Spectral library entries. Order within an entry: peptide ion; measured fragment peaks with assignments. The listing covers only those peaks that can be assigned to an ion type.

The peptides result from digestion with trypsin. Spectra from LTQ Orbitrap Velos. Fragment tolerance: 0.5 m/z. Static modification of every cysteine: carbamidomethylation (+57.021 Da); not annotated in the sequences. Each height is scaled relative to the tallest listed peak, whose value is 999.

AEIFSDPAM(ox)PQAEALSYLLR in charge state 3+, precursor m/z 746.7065
1) 546.40 [116] (y4-H2O)
2) 564.46 [252] (y4)
3) 631.12 [999] (y11^2)
4) 651.48 [344] (y5)
5) 652.50 [155] (y5 isotope)
6) 663.39 [567] (b6)
7) 664.40 [201] (b6 isotope)
8) 702.35 [148] (b13^2)
9) 704.61 [187] (y12^2)
10) 764.53 [180] (y6)
11) 788.66 [982] (y14^2)
12) 794.64 [193] (b15^2)
13) 831.44 [154] (b8)
14) 835.60 [150] (y7)
15) 846.31 [420] (y15^2)
16) 889.75 [266] (y16^2)
17) 978.42 [542] (b9)
18) 979.45 [232] (b9 isotope)
19) 1032.82 [125] (b19^2)
ID confidence: 0.99

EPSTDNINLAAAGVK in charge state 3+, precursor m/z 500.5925
1) 372.32 [430] (y8^2)
2) 374.23 [196] (y4)
3) 436.29 [365] (b8^2)
4) 445.26 [710] (y5)
5) 516.29 [999] (y6)
6) 517.28 [223] (y6 isotope)
7) 528.31 [261] (b10^2)
8) 628.28 [210] (b13^2 or y13-H2O^2)
9) 629.36 [400] (y7)
10) 637.10 [641] (y13^2)
11) 644.26 [432] (b6)
12) 743.37 [370] (y8)
13) 871.28 [283] (b8)
ID confidence: 0.99

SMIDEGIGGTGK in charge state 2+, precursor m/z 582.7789
1) 191.04 [124] (a2)
2) 219.02 [233] (b2)
3) 332.14 [124] (b3)
4) 362.25 [120] (y4)
5) 419.22 [423] (y5)
6) 447.20 [117] (b4)
7) 473.84 [396] (y10^2)
8) 532.31 [143] (y6)
9) 539.33 [114] (y11^2)
10) 573.51 [999] (p-H2O^2)
11) 589.33 [396] (y7)
12) 718.35 [282] (y8)
13) 719.31 [132] (y8 isotope)
14) 728.30 [94] (b7-H2O)
15) 746.30 [214] (b7)
16) 833.33 [845] (y9)
17) 834.35 [245] (y9 isotope)
18) 946.42 [833] (y10)
19) 947.42 [343] (y10 isotope)
ID confidence: 0.99

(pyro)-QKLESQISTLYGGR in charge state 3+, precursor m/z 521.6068
1) 289.20 [331] (y3)
2) 452.32 [999] (y4)
3) 453.31 [150] (y4 isotope)
4) 547.37 [732] (y5-H2O or b10-H2O^2)
5) 556.39 [650] (b10^2)
6) 565.37 [178] (y5)
7) 637.72 [410] (b11^2)
8) 810.49 [137] (b7)
ID confidence: 0.98